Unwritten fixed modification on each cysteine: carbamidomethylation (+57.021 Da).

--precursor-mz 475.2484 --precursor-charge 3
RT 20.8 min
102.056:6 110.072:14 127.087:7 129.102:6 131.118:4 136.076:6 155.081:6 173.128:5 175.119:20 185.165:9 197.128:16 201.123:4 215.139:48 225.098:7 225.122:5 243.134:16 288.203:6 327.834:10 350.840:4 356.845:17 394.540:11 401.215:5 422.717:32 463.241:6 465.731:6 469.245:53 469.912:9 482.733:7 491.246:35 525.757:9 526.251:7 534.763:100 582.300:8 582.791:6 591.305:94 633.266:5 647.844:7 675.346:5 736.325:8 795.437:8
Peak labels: 175.119 (y1 +R), 401.215 (y3 +PE), 422.717 (y7++), 491.246 (y8++ +H), 534.763 (y9++ +S), 356.845 (y9+++), 591.305 (y10++ +L), 394.540 (y10+++), 647.844 (y11++ +L), 243.134 (b2 +EL), 482.733 (y8-NH3++), 525.757 (y9-H2O++), 526.251 (y9-NH3++), 582.300 (y10-H2O++), 582.791 (y10-NH3++), 225.122 (b2-H2O), 102.056 (a1), 215.139 (a2), 469.245 (p-H2O+++), 173.128 (internal LS-CO), 201.123 (internal LS), 225.098 (internal SH), 110.072 (immonium H)
Peptide: ELLSHSAERPER
Probability correct: 99%
Theoretical neutral mass: 1422.7215 Da
Mass error: +1.3 ppm
Explained intensity: 81%
Bonds covered: 7 of 11
Species: Homo sapiens
Neutral mass: 1422.723 Da

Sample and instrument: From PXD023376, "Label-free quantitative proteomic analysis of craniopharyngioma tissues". Taxon: Homo sapiens. Digestion: trypsin. Fragmentation: HCD; instrument: Q Exactive Plus.